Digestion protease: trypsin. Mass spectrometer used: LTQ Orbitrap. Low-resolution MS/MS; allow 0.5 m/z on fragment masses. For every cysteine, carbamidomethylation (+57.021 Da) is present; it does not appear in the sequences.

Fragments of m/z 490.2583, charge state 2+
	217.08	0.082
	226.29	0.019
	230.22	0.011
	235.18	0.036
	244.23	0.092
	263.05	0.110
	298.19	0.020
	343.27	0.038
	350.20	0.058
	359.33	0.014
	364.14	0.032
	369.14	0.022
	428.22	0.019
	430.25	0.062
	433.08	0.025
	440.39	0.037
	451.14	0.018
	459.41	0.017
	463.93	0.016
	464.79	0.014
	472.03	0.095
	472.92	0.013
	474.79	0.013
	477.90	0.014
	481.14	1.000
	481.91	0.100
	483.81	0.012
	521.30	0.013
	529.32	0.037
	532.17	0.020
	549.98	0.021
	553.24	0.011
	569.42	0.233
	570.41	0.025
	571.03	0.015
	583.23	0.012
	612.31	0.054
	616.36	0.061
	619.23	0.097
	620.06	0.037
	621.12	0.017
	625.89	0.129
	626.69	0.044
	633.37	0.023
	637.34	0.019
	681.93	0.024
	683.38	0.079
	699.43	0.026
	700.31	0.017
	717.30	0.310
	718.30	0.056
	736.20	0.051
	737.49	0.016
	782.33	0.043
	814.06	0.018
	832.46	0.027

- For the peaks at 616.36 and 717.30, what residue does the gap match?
  Gap of 100.94 observed, consistent with residue mass 101.05 for threonine (T).

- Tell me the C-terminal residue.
  Lysine, K.

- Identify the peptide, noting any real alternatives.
  FDTSVSVPK
Probability: 99%

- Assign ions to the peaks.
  {"481.14": "precursor-H2O++", "717.30": "y_7", "263.05": "b_2", "619.23": "b_6-H2O", "244.23": "y_2", "430.25": "y_4", "616.36": "y_6", "736.20": "b_7", "343.27": "y_3", "529.32": "y_5", "620.06": "b_6-H2O M+1", "235.18": "a_2", "364.14": "b_3", "832.46": "y_8", "699.43": "y_7-H2O", "433.08": "b_4-H2O", "532.17": "b_5-H2O"}

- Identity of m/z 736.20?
  The peak at m/z 736.20 comes from b_7, that is, the first 7 residues (FDTSVSV), charge 1+.

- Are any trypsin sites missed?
  No, none.

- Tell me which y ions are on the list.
  y2, y3, y4, y5, y6, y7 and y8.